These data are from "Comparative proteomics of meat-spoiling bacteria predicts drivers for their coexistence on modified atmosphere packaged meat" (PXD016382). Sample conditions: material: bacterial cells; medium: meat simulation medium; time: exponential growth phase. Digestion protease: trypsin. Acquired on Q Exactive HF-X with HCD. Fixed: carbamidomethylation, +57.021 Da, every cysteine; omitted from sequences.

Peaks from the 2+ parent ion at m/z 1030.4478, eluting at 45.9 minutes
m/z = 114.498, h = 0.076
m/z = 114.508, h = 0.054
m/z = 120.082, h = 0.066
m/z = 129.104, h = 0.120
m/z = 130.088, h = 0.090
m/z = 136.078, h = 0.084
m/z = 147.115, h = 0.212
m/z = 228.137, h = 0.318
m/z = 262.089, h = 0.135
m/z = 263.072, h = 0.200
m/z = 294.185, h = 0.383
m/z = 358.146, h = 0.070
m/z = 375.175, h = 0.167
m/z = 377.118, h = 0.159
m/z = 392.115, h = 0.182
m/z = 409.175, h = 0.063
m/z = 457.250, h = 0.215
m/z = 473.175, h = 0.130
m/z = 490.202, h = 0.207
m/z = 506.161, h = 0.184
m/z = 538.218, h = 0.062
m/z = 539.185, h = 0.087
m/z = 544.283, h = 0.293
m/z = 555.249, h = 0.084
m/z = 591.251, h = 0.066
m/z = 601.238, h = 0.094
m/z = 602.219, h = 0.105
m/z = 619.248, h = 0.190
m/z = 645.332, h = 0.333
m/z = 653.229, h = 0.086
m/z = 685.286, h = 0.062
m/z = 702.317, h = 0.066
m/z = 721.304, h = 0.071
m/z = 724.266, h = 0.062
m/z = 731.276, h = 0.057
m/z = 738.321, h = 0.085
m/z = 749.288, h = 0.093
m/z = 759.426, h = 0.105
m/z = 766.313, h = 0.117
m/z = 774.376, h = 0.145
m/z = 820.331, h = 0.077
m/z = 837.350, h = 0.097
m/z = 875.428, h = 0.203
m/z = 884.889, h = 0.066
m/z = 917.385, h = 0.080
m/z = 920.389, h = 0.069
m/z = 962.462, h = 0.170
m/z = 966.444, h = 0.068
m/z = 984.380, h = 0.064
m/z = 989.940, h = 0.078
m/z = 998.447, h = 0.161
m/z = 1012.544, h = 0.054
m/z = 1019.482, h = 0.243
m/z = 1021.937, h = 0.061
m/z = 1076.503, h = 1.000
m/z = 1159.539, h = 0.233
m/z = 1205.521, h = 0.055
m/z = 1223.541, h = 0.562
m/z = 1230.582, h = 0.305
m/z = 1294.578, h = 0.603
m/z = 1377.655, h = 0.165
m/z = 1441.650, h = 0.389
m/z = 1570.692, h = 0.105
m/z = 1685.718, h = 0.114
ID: LNM[+15.9949]DEFAM[+15.9949]GGSTETSYFK, 0.99
PTMs: oxidation on M3 and oxidation on M8
Calculated monoisotopic mass: 2058.8551 Da
Error: +12.6 ppm
Backbone bonds with an ion: 16 of 17
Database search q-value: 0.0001
Measured neutral mass: 2058.881 Da
Interpreted peaks:
m/z = 114.498, h = 0.076, id = none
m/z = 114.508, h = 0.054, id = none
m/z = 120.082, h = 0.066, id = F immonium
m/z = 129.104, h = 0.120, id = y1-H2O
m/z = 130.088, h = 0.090, id = y1-NH3
m/z = 136.078, h = 0.084, id = Y immonium
m/z = 147.115, h = 0.212, id = y1
m/z = 228.137, h = 0.318, id = b2
m/z = 262.089, h = 0.135, id = internal NM[+15.9949]
m/z = 263.072, h = 0.200, id = internal M[+15.9949]D
m/z = 294.185, h = 0.383, id = y2
m/z = 358.146, h = 0.070, id = b3-NH3
m/z = 375.175, h = 0.167, id = b3
m/z = 377.118, h = 0.159, id = internal NM[+15.9949]D
m/z = 392.115, h = 0.182, id = internal M[+15.9949]DE
m/z = 409.175, h = 0.063, id = none
m/z = 457.250, h = 0.215, id = y3
m/z = 473.175, h = 0.130, id = b4-NH3
m/z = 490.202, h = 0.207, id = b4
m/z = 506.161, h = 0.184, id = internal NM[+15.9949]DE
m/z = 538.218, h = 0.062, id = none
m/z = 539.185, h = 0.087, id = internal M[+15.9949]DEF
m/z = 544.283, h = 0.293, id = y4
m/z = 555.249, h = 0.084, id = b5-CH4SO
m/z = 591.251, h = 0.066, id = a5
m/z = 601.238, h = 0.094, id = b5-H2O
m/z = 602.219, h = 0.105, id = b5-NH3
m/z = 619.248, h = 0.190, id = b5
m/z = 645.332, h = 0.333, id = y5
m/z = 653.229, h = 0.086, id = none
m/z = 685.286, h = 0.062, id = none
m/z = 702.317, h = 0.066, id = b6-CH4SO
m/z = 721.304, h = 0.071, id = none
m/z = 724.266, h = 0.062, id = none
m/z = 731.276, h = 0.057, id = none
m/z = 738.321, h = 0.085, id = a6
m/z = 749.288, h = 0.093, id = b6-NH3
m/z = 759.426, h = 0.105, id = none
m/z = 766.313, h = 0.117, id = b6
m/z = 774.376, h = 0.145, id = y6
m/z = 820.331, h = 0.077, id = b7-NH3
m/z = 837.350, h = 0.097, id = b7
m/z = 875.428, h = 0.203, id = y7
m/z = 884.889, h = 0.066, id = none
m/z = 917.385, h = 0.080, id = none
m/z = 920.389, h = 0.069, id = b8-CH4SO
m/z = 962.462, h = 0.170, id = y8
m/z = 966.444, h = 0.068, id = none
m/z = 984.380, h = 0.064, id = none
m/z = 989.940, h = 0.078, id = none
m/z = 998.447, h = 0.161, id = precursor-CH4SO++
m/z = 1012.544, h = 0.054, id = none
m/z = 1019.482, h = 0.243, id = y9
m/z = 1021.937, h = 0.061, id = precursor-NH3++
m/z = 1076.503, h = 1.000, id = y10
m/z = 1159.539, h = 0.233, id = y11-CH4SO
m/z = 1205.521, h = 0.055, id = y11-H2O
m/z = 1223.541, h = 0.562, id = y11
m/z = 1230.582, h = 0.305, id = y12-CH4SO
m/z = 1294.578, h = 0.603, id = y12
m/z = 1377.655, h = 0.165, id = y13-CH4SO
m/z = 1441.650, h = 0.389, id = y13
m/z = 1570.692, h = 0.105, id = y14
m/z = 1685.718, h = 0.114, id = y15